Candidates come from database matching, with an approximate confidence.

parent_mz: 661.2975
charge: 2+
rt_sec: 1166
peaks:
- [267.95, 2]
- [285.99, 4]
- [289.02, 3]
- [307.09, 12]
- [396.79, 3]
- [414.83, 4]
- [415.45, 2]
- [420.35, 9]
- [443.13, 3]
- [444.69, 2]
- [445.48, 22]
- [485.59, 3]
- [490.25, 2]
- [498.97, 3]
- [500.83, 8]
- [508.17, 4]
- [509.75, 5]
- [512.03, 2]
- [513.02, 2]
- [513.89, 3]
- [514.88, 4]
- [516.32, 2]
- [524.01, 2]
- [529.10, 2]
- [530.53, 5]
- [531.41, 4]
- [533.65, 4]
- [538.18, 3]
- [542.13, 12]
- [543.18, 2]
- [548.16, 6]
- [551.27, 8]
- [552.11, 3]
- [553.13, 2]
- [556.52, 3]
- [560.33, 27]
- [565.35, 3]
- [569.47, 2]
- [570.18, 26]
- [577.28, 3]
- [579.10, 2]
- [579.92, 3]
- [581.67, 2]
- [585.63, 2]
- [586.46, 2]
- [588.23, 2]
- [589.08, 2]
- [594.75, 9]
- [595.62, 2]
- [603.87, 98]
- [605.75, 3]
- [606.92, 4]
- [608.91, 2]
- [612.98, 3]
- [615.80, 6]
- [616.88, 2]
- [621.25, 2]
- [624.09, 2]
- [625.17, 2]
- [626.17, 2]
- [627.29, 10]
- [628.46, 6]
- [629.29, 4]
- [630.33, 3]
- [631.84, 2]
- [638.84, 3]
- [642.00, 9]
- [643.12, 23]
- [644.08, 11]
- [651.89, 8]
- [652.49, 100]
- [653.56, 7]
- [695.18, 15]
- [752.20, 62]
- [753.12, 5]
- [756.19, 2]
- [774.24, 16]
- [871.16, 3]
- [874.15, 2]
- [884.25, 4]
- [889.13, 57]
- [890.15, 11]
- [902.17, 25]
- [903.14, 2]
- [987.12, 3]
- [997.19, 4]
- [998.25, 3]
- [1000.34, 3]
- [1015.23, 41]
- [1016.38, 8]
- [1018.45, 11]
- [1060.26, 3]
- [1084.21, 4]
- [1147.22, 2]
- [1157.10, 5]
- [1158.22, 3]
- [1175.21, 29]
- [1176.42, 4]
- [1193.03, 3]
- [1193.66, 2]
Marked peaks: y2 +C[+57.0215]K 307.09, y3 +L 420.35, y4 +Q 548.16, y5 +F 695.18, y6 +G 752.20, y7 +H 889.13, y7^2 445.48, y8 +E 1018.45, y9^2 +T 560.33, y10^2 +S 603.87, b5 570.18, b6 +G 627.29, b7 +F 774.24, b8 +Q 902.17, b9 +L 1015.23, b10 +C[+57.0215] 1175.21, y2-18 289.02, y8-18 1000.34, y8-18^2 500.83, y9-18^2 551.27, y10-18^2 594.75, b3-18 285.99, b7-18 756.19, b8-18 884.25, a5 542.13, precursor-18^2 652.49, b6+i 628.46, y6+i 753.12, y7+i 890.15, b8+i 903.14, b9+i 1016.38
Top candidate: DSTEHGFQLC[+57.0215]K
Reliability: 0.99
PTMs: carbamidomethylation on C10
Formula: C55H84N16O20S
Calculated monoisotopic mass: 1320.5769 Da
Precursor error: +2.7 ppm
Intensity explained: 73%
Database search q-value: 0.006
Protein match: Aldehyde-alcohol dehydrogenase (C8U37_1337, A0A2T5I843)
Position in protein: 361-371
Species: Trichococcus patagoniensis
Neutral mass: 1320.580 Da
Termini: one end was not made by the enzyme

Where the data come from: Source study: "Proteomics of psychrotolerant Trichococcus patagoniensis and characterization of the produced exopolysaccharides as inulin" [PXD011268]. Taxonomy: Trichococcus patagoniensis. Experimental condition: strain: DSM 18806T; material: cells; treatment: growth at 30 °C; extract: French press lysate, in-gel tryptic digest; fraction: gel slice a. Digestion enzyme: trypsin. The peptide ions were fragmented by CID; the mass spectrometer was LTQ Orbitrap. Fragment m/z values are accurate only to about 0.5.